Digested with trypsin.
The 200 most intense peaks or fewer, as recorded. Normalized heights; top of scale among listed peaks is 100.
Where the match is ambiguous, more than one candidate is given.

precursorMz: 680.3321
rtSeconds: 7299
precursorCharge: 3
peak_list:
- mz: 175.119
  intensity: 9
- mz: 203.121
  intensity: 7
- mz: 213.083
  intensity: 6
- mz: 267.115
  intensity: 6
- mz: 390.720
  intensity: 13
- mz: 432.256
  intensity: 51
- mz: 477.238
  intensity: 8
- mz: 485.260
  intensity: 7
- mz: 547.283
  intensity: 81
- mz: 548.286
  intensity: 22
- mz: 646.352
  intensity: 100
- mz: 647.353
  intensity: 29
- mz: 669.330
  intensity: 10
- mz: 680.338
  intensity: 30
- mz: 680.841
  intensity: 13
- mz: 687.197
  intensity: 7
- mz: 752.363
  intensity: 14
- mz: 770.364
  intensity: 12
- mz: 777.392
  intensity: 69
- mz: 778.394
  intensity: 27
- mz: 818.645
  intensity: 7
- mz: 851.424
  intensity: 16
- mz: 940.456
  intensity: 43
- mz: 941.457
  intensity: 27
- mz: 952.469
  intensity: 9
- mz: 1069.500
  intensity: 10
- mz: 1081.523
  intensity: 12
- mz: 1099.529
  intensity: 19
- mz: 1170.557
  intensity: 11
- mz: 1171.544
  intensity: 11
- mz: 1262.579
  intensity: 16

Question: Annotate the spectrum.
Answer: 175.12 y1 +R; 432.26 y4 +GSL; 547.28 y5 +D; 646.35 y6 +V; 777.39 y7 +M; 940.46 y8 +Y; 1069.50 y9 +E; 1170.56 y10 +T; 770.36 b9; 1099.53 b12 +VTE; 1262.58 b13 +Y; 752.36 b9-H2O; 851.42 b10-H2O; 952.47 b11-H2O; 1081.52 b12-H2O; 548.29 y5 M+1; 647.35 y6 M+1; 778.39 y7 M+1; 941.46 y8 M+1

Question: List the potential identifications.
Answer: DGPGGTLATVTEYMVDGSLR, probability 99%

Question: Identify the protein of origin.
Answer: RAF-like serine/threonine-protein kinase 20 (RAF20, Q9SAJ2), residues 1036 to 1055 (not unique: other genes encoding it, 2).

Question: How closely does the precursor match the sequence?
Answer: The calculated m/z equals 680.3298; accordingly, the error equals +3.3 ppm.

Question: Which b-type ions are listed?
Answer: b9, b12 and b13.

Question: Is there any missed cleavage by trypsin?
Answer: None present.